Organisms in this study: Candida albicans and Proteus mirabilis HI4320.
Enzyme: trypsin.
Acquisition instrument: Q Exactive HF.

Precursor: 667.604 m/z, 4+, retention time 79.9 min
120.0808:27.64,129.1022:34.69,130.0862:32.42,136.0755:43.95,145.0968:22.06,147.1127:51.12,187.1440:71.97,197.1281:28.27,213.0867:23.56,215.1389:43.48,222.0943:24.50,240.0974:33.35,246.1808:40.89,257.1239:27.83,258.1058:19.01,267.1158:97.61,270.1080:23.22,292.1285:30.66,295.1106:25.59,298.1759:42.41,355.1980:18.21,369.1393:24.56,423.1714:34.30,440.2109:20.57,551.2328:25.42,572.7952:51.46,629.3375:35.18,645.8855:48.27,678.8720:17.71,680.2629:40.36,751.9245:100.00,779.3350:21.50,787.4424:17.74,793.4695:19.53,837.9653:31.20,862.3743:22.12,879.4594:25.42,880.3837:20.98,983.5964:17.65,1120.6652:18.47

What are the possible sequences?
MYQQEVTITAPN(deam)GLHTRPAAQLVK, probability 98%

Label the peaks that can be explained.
y1-H2O (129.10), y1-NH3 (130.09), immonium Y (136.08), y1 (147.11), TI-CO internal (187.14), TI-H2O internal (197.13), PN(deam) internal (213.09), TI internal (215.14), QE-H2O internal (240.10), y2 (246.18), QQ internal (257.12), QE internal (258.11), a2 (267.12), PN(deam)G internal (270.11), YQ internal (292.13), b2 (295.11), b3 (423.17), b4 (551.23), y12 2+ (645.89), b5 (680.26), y14 2+ (751.92), b6 (779.34), y15 2+ (787.44), y16 2+ (837.97), b7-H2O (862.37), b7 (880.38), y9 (983.60), y10 (1120.67)

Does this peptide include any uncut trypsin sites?
None present.

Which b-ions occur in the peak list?
b2, b3, b4, b5, b6 and b7.